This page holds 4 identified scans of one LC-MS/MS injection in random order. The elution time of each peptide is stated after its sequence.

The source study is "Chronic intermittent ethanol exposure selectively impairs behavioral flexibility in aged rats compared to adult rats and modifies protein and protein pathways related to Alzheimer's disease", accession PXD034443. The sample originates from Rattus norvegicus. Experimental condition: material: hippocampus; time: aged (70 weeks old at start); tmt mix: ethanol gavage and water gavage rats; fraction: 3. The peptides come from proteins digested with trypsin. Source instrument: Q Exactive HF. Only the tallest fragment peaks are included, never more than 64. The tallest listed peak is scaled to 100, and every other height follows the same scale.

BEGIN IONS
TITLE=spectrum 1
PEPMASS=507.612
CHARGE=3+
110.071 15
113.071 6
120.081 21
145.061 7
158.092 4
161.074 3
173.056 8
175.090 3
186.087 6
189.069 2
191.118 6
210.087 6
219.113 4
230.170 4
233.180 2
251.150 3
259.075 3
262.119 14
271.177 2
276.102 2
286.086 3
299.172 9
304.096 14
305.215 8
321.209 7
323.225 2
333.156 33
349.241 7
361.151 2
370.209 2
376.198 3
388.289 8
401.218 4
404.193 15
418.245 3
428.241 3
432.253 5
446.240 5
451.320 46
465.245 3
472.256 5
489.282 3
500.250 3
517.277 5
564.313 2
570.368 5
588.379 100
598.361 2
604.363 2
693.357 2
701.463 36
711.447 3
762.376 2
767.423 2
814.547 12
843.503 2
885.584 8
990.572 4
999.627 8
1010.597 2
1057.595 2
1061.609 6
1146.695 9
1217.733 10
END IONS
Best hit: DGMAFNALIHK(tmtpro) (near certain, 99%)
Peak labels:
110.071,imm(H)
120.081,imm(F)
145.061,a(2)
158.092,internal-NA-CO
161.074,internal-GM-CO
173.056,b(2)
186.087,internal-NA
189.069,internal-GM
191.118,internal-AF-CO
219.113,internal-AF
251.150,internal-IH
262.119,internal-FN
276.102,a(3)
286.086,b(3)-H2O
299.172,internal-NAL
304.096,b(3)
305.215,tag ion
333.156,internal-AFN
404.193,internal-AFNA
446.240,internal-FNAL
451.320,y(1)
570.368,y(2)-H2O
588.379,y(2)
701.463,y(3)
814.547,y(4)
885.584,y(5)
999.627,y(6)
1146.695,y(7)
1217.733,y(8)
Elution time: 65.4 minutes

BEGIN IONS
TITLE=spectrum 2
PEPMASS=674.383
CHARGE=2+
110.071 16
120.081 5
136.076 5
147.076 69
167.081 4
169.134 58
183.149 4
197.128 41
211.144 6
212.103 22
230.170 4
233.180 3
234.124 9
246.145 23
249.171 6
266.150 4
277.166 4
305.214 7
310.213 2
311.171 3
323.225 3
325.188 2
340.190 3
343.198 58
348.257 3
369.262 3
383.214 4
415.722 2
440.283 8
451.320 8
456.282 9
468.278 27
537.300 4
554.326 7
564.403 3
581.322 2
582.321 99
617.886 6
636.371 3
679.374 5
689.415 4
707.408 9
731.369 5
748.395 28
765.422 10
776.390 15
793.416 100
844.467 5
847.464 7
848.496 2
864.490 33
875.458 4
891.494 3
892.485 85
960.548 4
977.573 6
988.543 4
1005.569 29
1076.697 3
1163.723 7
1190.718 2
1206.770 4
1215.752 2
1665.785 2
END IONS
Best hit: (tmtpro)-YNPNVLPVQ (near certain, 99%)
Peak labels:
136.076,imm(Y)
147.076,y(1)
169.134,internal-PV-CO
183.149,internal-LP-CO
197.128,internal-PV
211.144,internal-LP
212.103,internal-NP
246.145,y(2)
305.214,tag ion
310.213,internal-VLP
311.171,internal-PNV
325.188,y(3)-H2O
343.198,y(3)
440.283,a(1)
456.282,y(4)
468.278,b(1)
554.326,a(2)
582.321,b(2)
679.374,b(3)
765.422,a(4)
776.390,b(4)-NH3
793.416,b(4)
864.490,a(5)
875.458,b(5)-NH3
892.485,b(5)
977.573,a(6)
988.543,b(6)-NH3
1005.569,b(6)
Elution time: 75.5 minutes

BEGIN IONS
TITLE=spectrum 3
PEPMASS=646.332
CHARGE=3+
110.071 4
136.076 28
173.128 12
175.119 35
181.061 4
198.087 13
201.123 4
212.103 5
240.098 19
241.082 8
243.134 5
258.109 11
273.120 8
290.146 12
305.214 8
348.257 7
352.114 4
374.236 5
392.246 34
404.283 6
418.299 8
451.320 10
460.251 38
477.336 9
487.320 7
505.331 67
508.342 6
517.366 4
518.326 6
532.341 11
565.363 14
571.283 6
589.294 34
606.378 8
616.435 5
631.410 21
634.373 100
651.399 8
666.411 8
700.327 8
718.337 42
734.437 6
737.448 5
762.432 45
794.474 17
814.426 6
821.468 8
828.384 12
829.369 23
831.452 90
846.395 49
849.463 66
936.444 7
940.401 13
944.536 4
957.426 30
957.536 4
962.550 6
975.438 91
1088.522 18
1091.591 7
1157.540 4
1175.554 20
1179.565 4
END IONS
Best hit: (tmtpro)-SIEQSIEQEEGLN(deam)R (near certain, 99%)
Peak labels:
173.128,internal-SI-CO
175.119,y(1)
201.123,internal-SI
240.098,internal-EQ-H2O
243.134,internal-IE
258.109,internal-EQ
273.120,y(2)-NH3
290.146,y(2)
305.214,tag ion
392.246,b(1)
460.251,y(4)
477.336,a(2)
487.320,b(2)-H2O
505.331,b(2)
571.283,y(5)-H2O
589.294,y(5)
606.378,a(3)
634.373,b(3)
700.327,y(6)-H2O
718.337,y(6)
734.437,a(4)
762.432,b(4)
821.468,a(5)
828.384,y(7)-H2O
829.369,y(7)-NH3
831.452,b(5)-H2O
846.395,y(7)
849.463,b(5)
944.536,b(6)-H2O
957.426,y(8)-H2O
962.550,b(6)
975.438,y(8)
1088.522,y(9)
1091.591,b(7)
1157.540,y(10)-H2O
1175.554,y(10)
Elution time: 62.1 minutes

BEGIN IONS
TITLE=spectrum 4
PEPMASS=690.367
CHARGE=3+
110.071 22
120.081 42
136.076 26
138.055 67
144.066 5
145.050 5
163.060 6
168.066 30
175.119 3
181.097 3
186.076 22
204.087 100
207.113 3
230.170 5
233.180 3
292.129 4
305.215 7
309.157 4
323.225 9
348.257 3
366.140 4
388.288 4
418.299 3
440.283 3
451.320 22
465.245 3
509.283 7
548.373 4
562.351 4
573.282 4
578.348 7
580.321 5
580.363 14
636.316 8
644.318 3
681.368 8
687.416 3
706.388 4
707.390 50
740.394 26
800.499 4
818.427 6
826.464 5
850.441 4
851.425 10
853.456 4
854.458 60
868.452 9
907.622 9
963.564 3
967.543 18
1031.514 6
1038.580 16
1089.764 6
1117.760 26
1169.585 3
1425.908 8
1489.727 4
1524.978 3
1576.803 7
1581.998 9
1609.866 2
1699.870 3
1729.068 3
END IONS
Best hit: (tmtpro)-TTAEFLAYQC(cam)EK(tmtpro) (near certain, 99%)
Peak labels:
120.081,imm(F)
136.076,imm(Y)
292.129,internal-YQ
305.215,tag ion
451.320,y(1)
562.351,y(2)-H2O
578.348,b(3)
580.363,y(2)
707.390,b(4)
740.394,y(3)
826.464,a(5)
850.441,y(4)-H2O
851.425,y(4)-NH3
854.458,b(5)
868.452,y(4)
967.543,b(6)
1031.514,y(5)
1038.580,b(7)
1489.727,b(10)
Elution time: 66.2 minutes